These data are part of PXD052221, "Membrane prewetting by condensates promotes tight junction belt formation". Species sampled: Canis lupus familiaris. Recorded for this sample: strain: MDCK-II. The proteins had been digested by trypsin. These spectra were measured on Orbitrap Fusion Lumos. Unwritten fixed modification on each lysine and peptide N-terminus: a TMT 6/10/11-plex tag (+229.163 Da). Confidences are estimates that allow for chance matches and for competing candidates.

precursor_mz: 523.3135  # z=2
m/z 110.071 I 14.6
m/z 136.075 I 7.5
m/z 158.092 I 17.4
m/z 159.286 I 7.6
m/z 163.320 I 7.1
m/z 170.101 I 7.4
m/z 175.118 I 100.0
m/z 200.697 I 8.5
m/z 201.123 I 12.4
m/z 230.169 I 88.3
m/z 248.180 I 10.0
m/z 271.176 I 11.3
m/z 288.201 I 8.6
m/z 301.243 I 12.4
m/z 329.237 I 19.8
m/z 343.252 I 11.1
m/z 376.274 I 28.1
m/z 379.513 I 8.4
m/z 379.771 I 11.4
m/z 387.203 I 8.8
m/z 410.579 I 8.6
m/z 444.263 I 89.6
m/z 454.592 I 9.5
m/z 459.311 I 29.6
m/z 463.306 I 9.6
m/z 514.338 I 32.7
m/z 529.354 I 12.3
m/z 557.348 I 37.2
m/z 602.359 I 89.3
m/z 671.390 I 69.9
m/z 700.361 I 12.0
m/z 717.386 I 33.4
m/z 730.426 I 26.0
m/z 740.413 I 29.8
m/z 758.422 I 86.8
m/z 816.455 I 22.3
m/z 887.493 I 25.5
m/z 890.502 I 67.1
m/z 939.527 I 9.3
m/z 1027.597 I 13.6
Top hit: VDLNSIR
How sure: highly likely
Competing matches: VDLNSLR, less likely
PTMs: only the fixed ones; Formula: C42[13C]4H81N12[15N]O14; Monoisotopic mass: 1044.6130 Da; Error: -0.6 ppm; Matched intensity: 68%; Backbone bonds with an ion: 6 of 6
Peak identities under the best match:
m/z 110.071 I 14.6 [unknown]
m/z 136.075 I 7.5 [unknown]
m/z 158.092 I 17.4 [y1-NH3+]
m/z 159.286 I 7.6 [unknown]
m/z 163.320 I 7.1 [unknown]
m/z 170.101 I 7.4 [unknown]
m/z 175.118 I 100.0 [y1+]
m/z 200.697 I 8.5 [unknown]
m/z 201.123 I 12.4 [int. SI]
m/z 230.169 I 88.3 [tag ion]
m/z 248.180 I 10.0 [unknown]
m/z 271.176 I 11.3 [y2-NH3+]
m/z 288.201 I 8.6 [y2+]
m/z 301.243 I 12.4 [a1+]
m/z 329.237 I 19.8 [b1+]
m/z 343.252 I 11.1 [unknown]
m/z 376.274 I 28.1 [unknown]
m/z 379.513 I 8.4 [unknown]
m/z 379.771 I 11.4 [unknown]
m/z 387.203 I 8.8 [unknown]
m/z 410.579 I 8.6 [unknown]
m/z 444.263 I 89.6 [b2+]
m/z 454.592 I 9.5 [unknown]
m/z 459.311 I 29.6 [unknown]
m/z 463.306 I 9.6 [unknown]
m/z 514.338 I 32.7 [unknown]
m/z 529.354 I 12.3 [a3+]
m/z 557.348 I 37.2 [b3+]
m/z 602.359 I 89.3 [y5+]
m/z 671.390 I 69.9 [b4+]
m/z 700.361 I 12.0 [y6-NH3+]
m/z 717.386 I 33.4 [y6+]
m/z 730.426 I 26.0 [a5+]
m/z 740.413 I 29.8 [b5-H2O+]
m/z 758.422 I 86.8 [b5+]
m/z 816.455 I 22.3 [unknown]
m/z 887.493 I 25.5 [unknown]
m/z 890.502 I 67.1 [unknown]
m/z 939.527 I 9.3 [unknown]
m/z 1027.597 I 13.6 [unknown]